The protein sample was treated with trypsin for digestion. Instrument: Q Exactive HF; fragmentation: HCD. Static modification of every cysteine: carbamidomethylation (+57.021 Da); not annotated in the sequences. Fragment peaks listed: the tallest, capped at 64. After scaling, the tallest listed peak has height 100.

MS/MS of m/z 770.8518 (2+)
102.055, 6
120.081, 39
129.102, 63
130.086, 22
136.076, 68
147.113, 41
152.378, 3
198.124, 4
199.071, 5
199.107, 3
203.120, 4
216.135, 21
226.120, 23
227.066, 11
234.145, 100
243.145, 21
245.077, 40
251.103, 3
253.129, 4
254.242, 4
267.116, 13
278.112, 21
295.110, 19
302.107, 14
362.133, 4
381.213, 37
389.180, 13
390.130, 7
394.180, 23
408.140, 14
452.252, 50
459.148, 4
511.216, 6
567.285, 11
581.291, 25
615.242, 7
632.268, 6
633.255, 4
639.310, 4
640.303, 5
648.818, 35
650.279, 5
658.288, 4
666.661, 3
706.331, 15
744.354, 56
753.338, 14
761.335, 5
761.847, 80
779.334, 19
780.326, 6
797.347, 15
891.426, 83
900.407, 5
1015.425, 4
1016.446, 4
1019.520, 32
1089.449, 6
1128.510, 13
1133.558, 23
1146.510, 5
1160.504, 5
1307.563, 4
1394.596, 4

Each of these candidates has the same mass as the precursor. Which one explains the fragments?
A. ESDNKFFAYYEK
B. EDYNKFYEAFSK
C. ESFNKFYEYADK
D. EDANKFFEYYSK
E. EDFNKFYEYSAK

B, peptide EDYNKFYEAFSK. Matched b and y ions per candidate: 3 for A, 19 for B, 3 for C, 7 for D and 5 for E.

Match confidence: very strong, 99%
Ion assignments:
102.055: a1
120.081: imm. F
129.102: y1-H2O
130.086: y1-NH3
136.076: imm. Y
147.113: y1
216.135: y2-H2O
227.066: b2-H2O
234.145: y2
243.145: int NK
245.077: b2
278.112: int YN
381.213: y3
390.130: b3-H2O
408.140: b3
452.252: y4
511.216: int FYEA
567.285: y9^2
581.291: y5
632.268: b5-H2O
633.255: b5-NH3
640.303: y10-NH3^2
648.818: y10^2
650.279: b5
706.331: y11^2
744.354: y6
761.847: precursor-H2O^2
779.334: b6-H2O
780.326: b6-NH3
797.347: b6
891.426: y7
1019.520: y8
1089.449: b8
1133.558: y9
1307.563: b10
1394.596: b11